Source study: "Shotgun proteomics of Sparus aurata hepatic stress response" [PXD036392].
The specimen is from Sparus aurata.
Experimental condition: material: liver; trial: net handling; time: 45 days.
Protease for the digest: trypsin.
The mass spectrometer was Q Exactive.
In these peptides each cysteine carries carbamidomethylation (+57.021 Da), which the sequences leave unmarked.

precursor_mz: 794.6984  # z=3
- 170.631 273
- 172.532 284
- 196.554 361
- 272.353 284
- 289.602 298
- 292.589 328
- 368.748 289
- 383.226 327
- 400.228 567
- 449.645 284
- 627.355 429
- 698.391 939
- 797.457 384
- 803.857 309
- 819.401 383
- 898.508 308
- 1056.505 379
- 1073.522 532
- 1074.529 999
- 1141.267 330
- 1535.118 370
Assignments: 400.228 -> y3 | 627.355 -> y5 | 698.391 -> y6 | 797.457 -> y7
Candidates:
- SSTCMEHDPYTLYVALNPQR, low, 60%
Measured neutral mass: 2381.073 Da